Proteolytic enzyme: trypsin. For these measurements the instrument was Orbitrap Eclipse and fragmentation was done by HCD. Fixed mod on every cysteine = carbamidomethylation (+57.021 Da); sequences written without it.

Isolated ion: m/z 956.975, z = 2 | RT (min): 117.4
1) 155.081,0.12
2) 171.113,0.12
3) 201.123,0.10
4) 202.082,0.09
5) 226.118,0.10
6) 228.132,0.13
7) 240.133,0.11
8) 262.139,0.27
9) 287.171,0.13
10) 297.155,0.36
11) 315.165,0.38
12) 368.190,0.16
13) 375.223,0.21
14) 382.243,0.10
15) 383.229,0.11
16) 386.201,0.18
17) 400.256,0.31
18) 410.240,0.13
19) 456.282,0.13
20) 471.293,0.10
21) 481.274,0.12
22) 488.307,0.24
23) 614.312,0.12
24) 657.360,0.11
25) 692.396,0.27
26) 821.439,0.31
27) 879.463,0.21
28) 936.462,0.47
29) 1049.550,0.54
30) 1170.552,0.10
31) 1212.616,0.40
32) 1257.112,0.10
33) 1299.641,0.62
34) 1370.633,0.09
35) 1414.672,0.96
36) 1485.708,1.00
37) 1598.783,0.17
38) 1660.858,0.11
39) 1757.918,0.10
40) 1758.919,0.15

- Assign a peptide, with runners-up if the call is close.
  LGGSLADSYLDEGFLLDK (99%)

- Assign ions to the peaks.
  171.113 b2+, 201.123 int(SL), 202.082 int(GGS), 228.132 b3+, 262.139 y2+, 287.171 a4+, 297.155 b4-H2O+, 315.165 b4+, 375.223 y3+, 410.240 b5-H2O+, 481.274 b6-H2O+, 488.307 y4+, 614.312 b7+, 692.396 y6+, 821.439 y7+, 936.462 y8+, 1049.550 y9+, 1212.616 y10+, 1299.641 y11+, 1414.672 y12+, 1485.708 y13+, 1598.783 y14+

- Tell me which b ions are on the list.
  b2, b3, b4 and b7.

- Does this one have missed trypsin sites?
  Missed cleavages: none.

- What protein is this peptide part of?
  T-complex protein 1 subunit beta (Cct2, G3HZ42), residues 205 to 222.

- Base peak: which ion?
  The peak at m/z 1485.708 belongs to y13+, i.e. the last 13 residues (ADSYLDEGFLLDK), charge 1+.